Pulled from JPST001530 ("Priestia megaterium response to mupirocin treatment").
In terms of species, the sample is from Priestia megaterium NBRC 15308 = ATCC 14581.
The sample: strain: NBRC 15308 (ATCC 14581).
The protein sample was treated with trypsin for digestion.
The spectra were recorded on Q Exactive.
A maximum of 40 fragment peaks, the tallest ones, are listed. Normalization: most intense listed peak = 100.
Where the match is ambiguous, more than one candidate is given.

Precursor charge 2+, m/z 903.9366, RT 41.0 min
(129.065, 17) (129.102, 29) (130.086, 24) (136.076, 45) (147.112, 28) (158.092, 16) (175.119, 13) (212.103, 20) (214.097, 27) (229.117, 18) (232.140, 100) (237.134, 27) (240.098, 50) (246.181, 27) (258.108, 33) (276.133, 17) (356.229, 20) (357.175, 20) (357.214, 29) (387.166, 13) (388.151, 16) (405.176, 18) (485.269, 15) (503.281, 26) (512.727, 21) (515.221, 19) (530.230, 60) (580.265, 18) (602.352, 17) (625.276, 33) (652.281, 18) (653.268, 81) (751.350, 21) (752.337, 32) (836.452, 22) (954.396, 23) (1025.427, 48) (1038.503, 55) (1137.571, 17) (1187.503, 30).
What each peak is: 129.102 y(1)-H2O | 130.086 y(1)-NH3 | 136.076 immonium Y | 147.112 y(1) | 229.117 int. VE | 237.134 int. HV | 240.098 b(2)-H2O | 246.181 y(2) | 258.108 b(2) | 276.133 int. FQ | 356.229 y(3)-H2O | 357.175 int. VEQ | 357.214 y(3)-NH3 | 387.166 b(3)-H2O | 388.151 b(3)-NH3 | 405.176 b(3) | 485.269 y(4)-H2O | 503.281 y(4) | 512.727 b(9)-H2O^2+ | 515.221 b(4)-H2O | 602.352 y(5) | 652.281 b(5)-H2O | 653.268 b(5)-NH3 | 751.350 b(6)-H2O | 752.337 b(6)-NH3 | 836.452 y(7) | 954.396 b(8)-NH3 | 1025.427 b(9)-NH3 | 1038.503 y(9) | 1137.571 y(10) | 1187.503 b(10)-H2O
Proposed peptide: QEFQHVSDAYVEQVK (confident)
PTMs: none
Elemental formula: C80H119N21O27
Calculated mass: 1805.8584 Da
Cleavages seen: 9 of 14
Organism: Priestia megaterium
Precursor neutral mass: 1805.859 Da
Order taken from the database: Q1-E2, Q4-H5, S7-D8, A9-Y10, E12-Q13